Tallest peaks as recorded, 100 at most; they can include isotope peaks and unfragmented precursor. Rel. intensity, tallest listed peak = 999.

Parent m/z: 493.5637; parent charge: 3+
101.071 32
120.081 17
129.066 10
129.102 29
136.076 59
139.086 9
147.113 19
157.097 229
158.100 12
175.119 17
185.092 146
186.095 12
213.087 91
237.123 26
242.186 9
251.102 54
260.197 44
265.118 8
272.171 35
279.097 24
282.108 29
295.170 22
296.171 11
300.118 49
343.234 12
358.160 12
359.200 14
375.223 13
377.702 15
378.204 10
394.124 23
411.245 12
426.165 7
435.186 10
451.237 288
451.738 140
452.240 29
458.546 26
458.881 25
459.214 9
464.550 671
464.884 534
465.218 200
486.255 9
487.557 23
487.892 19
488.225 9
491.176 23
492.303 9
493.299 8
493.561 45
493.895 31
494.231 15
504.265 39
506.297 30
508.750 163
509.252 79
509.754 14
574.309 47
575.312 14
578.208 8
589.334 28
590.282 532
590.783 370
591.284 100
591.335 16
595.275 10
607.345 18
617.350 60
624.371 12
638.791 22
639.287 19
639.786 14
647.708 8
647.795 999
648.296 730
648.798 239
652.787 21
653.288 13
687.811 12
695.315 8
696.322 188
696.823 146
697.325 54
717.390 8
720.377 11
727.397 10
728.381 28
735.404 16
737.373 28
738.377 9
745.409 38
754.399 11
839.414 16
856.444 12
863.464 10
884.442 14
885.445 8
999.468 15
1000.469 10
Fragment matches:
120.08  imm(F)
136.08  imm(Y)
157.10  a2
158.10  a2 iso1
175.12  y1
185.09  b2
186.10  b2 iso1
213.09  int(PD)
251.10  int(DY-CO)
272.17  y2
279.10  int(DY)
282.11  b3-H2O
300.12  b3
377.70  y5^2
378.20  y5^2 iso1
394.12  int(DYD)
411.25  y3-NH3
426.17  int(YDF)
451.24  y6^2
451.74  y6^2 iso1
452.24  y6^2 iso2
464.55  y10^3
464.88  y10^3 iso1
465.22  y10^3 iso2
487.56  prec-H2O^3
487.89  prec-H2O^3 iso1
488.23  prec-H2O^3 iso2
491.18  int(PDYD)
493.56  prec^3
493.90  prec^3 iso1
494.23  prec^3 iso2
508.75  y7^2
509.25  y7^2 iso1
509.75  y7^2 iso2
574.31  y4-NH3
575.31  y4-NH3 iso1
578.21  b5
590.28  y8^2
590.78  y8^2 iso1
591.28  y8^2 iso2
591.34  y4
638.79  y9-H2O^2
639.29  y9-H2O^2 iso1
639.79  y9-H2O^2 iso2
647.80  y9^2
648.30  y9^2 iso1
648.80  y9^2 iso2
652.79  b10^2
653.29  b10^2 iso1
687.81  y10-NH3^2
696.32  y10^2
696.82  y10^2 iso1
697.33  y10^2 iso2
737.37  y5-NH3
738.38  y5-NH3 iso1
754.40  y5
884.44  y6-NH3
885.45  y6-NH3 iso1
999.47  y7-NH3
1000.47  y7-NH3 iso1
Peptide matches:
* SPDYDFYYRPR, probability 0.99
Molecular formula: C69H91N17O20; Precursor error: +4.5 ppm; Cleavages seen: 9 of 10; Protein: Titin (TTN, Q8WZ42); Observed mass: 1477.669 Da; Order taken from the database: Y8-R9

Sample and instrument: Source species: Homo sapiens. Recorded for this sample: clinical group: histologically normal; time: adult; material: heart; extract: basic reversed-phase peptide fractionation; method: basic reversed-phase fractionation, LTQ Orbitrap Velos; fraction: 01. Spectra were acquired by HCD fragmentation.